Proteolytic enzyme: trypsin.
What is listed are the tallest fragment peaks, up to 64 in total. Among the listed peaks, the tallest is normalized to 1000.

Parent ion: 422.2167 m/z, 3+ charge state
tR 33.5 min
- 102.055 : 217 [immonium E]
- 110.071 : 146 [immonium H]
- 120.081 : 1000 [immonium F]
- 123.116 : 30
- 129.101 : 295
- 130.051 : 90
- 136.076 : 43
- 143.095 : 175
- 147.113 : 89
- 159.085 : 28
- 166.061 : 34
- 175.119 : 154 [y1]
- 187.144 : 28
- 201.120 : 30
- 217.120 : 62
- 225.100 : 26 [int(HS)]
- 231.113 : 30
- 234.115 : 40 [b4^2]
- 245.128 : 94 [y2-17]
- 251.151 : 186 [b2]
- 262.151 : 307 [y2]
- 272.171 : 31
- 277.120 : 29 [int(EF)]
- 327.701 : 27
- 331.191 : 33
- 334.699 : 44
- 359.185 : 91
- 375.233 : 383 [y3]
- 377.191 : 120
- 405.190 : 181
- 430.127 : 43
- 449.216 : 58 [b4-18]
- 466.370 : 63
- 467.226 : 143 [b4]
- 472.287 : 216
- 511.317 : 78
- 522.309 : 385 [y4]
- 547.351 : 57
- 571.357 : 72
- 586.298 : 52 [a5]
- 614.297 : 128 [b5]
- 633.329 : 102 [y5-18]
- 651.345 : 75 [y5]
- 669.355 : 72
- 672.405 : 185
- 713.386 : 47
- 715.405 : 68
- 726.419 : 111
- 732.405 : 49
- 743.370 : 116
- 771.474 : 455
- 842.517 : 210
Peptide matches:
1) LHSEFEFLSR, very strong
Modifications: none | Matched intensity: 52% | Cleavages seen: 7 of 9 | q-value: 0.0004